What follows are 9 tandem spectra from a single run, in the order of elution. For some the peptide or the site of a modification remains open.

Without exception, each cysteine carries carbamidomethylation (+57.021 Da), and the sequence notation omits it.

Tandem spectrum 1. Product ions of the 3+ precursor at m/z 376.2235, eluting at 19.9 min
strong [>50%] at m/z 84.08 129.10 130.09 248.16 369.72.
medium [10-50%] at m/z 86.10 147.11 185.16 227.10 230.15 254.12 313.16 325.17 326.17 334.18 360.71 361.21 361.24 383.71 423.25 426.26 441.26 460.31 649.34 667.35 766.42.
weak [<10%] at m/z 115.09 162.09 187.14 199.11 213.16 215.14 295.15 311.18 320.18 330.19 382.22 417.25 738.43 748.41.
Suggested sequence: [Acetyl]-NRKPEVITK
Reliability: good
Precursor error: -1.7 ppm; Bond coverage: 6 of 8; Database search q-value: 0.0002
Peak labels:
immonium K-NH3 84.08
immonium L/I 86.10
y1-H2O 129.10
y1-NH3 130.09
y1 147.11
internal-VI-CO 185.16
internal-IT-CO 187.14
internal-PE-CO 199.11
internal-VI 213.16
internal-IT 215.14
internal-PE 227.10
y2-H2O 230.15
y2 248.16
b2-H2O 295.15
b2 313.16
b5-H2O^2+ 325.17
internal-PEV 326.17
b5^2+ 334.18
y3 361.24
b6^2+ 383.71
b3-H2O 423.25
b3 441.26
y4 460.31
b5-H2O 649.34
b5 667.35
a6 738.43
b6-H2O 748.41
b6 766.42

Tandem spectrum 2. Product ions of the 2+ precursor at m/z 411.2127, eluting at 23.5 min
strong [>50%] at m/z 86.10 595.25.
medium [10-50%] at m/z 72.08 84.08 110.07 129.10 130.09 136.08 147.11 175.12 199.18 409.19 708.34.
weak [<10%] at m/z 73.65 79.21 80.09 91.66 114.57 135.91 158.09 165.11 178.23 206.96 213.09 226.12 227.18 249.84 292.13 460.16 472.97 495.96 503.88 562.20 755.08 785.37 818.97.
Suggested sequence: LLADAM[Dioxidation]R
Reliability: good
Precursor error: -0.5 ppm; Bond coverage: 4 of 6; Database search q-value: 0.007
Peak labels:
immonium L/I 86.10
y1-NH3 158.09
y1 175.12
a2 199.18
b2 227.18
y3 409.19
y5 595.25
y6 708.34

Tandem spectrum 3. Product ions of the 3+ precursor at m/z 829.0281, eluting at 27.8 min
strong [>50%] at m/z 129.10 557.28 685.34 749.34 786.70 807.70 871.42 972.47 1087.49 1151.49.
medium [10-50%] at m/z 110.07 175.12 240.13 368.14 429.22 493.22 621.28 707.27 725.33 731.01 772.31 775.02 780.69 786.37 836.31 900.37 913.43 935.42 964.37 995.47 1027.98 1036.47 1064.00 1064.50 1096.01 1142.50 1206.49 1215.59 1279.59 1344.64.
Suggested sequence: MM[Dioxidation]HFQEQLEKDTWQQGNM[Oxidation]R
Reliability: tentative
Other candidates: M[Dioxidation]MHFQEQLEKDTWQQGNM[Oxidation]R, speculative
The peaks do not settle the modification site.
Peak labels (top candidate):
immonium H 110.07
y1 175.12
y4-CH4SO 429.22
y4 493.22
y5-CH4SO 557.28
y5 621.28
y6-CH4SO 685.34
b5 707.27
y17^3+ 731.01
y6 749.34
prec-CH4SO^3+ 807.70
b6 836.31
y7-CH4SO 871.42
y7 935.42
b7 964.37
y8-CH4SO 972.47
y8 1036.47
y17-CH4SO^2+ 1064.00
y17-CH4SO^2+ 13C 1064.50
y17-NH3^2+ 1087.49
y17^2+ 1096.01
y9 1151.49
b9 1206.49
y10-CH4SO 1215.59
y10 1279.59
y11-CH4SO 1344.64

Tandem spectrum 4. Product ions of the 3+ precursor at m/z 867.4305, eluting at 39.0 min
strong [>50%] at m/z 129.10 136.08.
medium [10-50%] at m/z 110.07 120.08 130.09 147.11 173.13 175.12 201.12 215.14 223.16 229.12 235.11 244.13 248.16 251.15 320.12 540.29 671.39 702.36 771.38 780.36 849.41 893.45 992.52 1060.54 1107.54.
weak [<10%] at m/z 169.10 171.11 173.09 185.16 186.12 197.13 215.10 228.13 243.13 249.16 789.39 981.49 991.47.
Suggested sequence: KHVENGDIVDFGDIGTLSPSFHSK with an M+1 precursor
Reliability: good
Bond coverage: 9 of 23; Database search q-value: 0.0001
Peak labels:
immonium H 110.07
immonium F 120.08
y1-H2O 129.10
y1-NH3 130.09
y1 147.11
internal-DFG 320.12
y6 702.36
y7-H2O 771.38
b7 780.36
y7 789.39
b16^2+ 849.41
b8 893.45
b9 992.52
y10 1060.54
b10 1107.54

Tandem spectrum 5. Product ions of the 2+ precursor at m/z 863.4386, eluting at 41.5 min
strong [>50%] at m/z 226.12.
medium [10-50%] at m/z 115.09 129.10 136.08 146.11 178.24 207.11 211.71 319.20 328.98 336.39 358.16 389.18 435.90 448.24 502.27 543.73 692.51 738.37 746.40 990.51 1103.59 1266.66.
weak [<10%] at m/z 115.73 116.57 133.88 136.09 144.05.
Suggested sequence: AYPQYLTE[Methyl]NALETAK
Reliability: speculative
Peak labels:
y1-H2O 129.10
immonium Y 136.08
a2 207.11
y3 319.20
internal-YPQ 389.18
y4 448.24
internal-PQYL 502.27
y7 746.40
y9 990.51
y10 1103.59
y11 1266.66

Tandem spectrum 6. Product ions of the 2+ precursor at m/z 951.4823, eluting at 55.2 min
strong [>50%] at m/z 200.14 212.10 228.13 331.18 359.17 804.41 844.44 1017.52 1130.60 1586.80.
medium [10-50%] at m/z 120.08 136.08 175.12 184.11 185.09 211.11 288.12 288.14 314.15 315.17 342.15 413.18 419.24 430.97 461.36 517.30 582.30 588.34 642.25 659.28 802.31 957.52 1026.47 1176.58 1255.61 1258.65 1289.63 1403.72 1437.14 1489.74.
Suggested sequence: [Delta:H(2)C(2)]-QGFANDLINVSEALQEK
Reliability: good
Precursor error: -1.6 ppm; Bond coverage: 8 of 16; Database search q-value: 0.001
Peak labels:
immonium F 120.08
a2 184.11
b2 212.10
internal-SEA 288.12
a3 331.18
b3-NH3 342.15
b3 359.17
b4-NH3 413.18
y4 517.30
y5 588.34
b6-NH3 642.25
b6 659.28
y7 804.41
y9 1017.52
y10 1130.60

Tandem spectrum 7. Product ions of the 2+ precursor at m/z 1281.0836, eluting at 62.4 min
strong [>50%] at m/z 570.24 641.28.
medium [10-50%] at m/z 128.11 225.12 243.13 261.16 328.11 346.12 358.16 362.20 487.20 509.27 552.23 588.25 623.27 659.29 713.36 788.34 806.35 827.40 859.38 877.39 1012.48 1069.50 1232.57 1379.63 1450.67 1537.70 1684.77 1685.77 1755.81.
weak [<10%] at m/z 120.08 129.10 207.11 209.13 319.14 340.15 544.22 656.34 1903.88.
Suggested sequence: [Acetyl]-LSDETAFAFSAFYGGQNGFFTNK
Reliability: good
Precursor error: -0.8 ppm; Bond coverage: 19 of 22; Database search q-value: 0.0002
Peak labels:
immonium F 120.08
a1 128.11
y1-H2O 129.10
b2-H2O 225.12
b2 243.13
y2 261.16
internal-NGF 319.14
internal-DET-H2O 328.11
b3-H2O 340.15
internal-DET 346.12
b3 358.16
y3 362.20
b4 487.20
y4 509.27
b5-H2O 570.24
b5 588.25
b6-H2O 641.28
y5 656.34
b6 659.29
y6 713.36
b7-H2O 788.34
b7 806.35
y7 827.40
b8-H2O 859.38
b8 877.39
y9 1012.48
y10 1069.50
y11 1232.57
y12 1379.63
y13 1450.67
y14 1537.70
y15 1684.77
y15 13C 1685.77
y16 1755.81

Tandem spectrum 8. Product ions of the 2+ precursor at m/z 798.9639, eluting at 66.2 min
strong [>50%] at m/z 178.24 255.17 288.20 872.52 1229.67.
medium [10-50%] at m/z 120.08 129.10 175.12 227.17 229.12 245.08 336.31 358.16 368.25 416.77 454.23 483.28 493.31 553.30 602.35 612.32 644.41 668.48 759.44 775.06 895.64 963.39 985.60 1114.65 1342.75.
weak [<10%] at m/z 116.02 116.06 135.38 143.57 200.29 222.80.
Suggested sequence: [Formyl]-LILDELLDIKDLR
Reliability: good
Precursor error: -0.1 ppm; Bond coverage: 9 of 12; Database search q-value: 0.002
Peak labels:
y1 175.12
a2 227.17
internal-LD 229.12
internal-DE 245.08
b2 255.17
y2 288.20
internal-LDE 358.16
b3 368.25
b4 483.28
y8^2+ 493.31
b5 612.32
y5 644.41
y6 759.44
y7 872.52
y8 985.60
y9 1114.65
y10 1229.67
y11 1342.75

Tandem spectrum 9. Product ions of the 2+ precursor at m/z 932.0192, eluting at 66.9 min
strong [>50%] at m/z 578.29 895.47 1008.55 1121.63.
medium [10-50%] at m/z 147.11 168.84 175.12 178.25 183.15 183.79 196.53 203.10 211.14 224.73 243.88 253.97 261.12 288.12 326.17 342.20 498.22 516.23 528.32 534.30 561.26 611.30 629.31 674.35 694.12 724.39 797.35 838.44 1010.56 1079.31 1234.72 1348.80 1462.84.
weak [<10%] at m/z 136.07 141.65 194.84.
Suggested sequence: TEGIDLLLLGFLPE[Methyl]YR
Reliability: good
Precursor error: +2.6 ppm; Bond coverage: 10 of 15; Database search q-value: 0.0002
Peak labels:
immonium Y 136.07
y1 175.12
internal-LP-CO 183.15
a2 203.10
internal-LP 211.14
b3 288.12
internal-IDL 342.20
b5-H2O 498.22
b5 516.23
y4-NH3 561.26
y4 578.29
b6-H2O 611.30
b6 629.31
y5-NH3 674.35
b7-H2O 724.39
y6 838.44
y7 895.47
y8 1008.55
y9 1121.63
y10 1234.72
y12 1462.84

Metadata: Sample from Prevotella intermedia ATCC 25611 = DSM 20706. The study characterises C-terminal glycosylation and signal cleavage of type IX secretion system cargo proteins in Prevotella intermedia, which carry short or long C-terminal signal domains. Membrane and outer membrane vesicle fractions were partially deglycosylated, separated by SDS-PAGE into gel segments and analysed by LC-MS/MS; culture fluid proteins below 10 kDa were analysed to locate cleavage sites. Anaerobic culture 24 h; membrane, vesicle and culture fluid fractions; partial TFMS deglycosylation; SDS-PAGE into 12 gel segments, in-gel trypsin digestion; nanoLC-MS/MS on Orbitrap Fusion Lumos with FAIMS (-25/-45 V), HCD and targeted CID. Sample details: strain: ATCC 25611; medium: brain-heart infusion and tryptic soy broth with hemin, vitamin K and cysteine; time: 24 h growth. Cleavage enzyme: trypsin. The mass spectrometer was Orbitrap Fusion Lumos.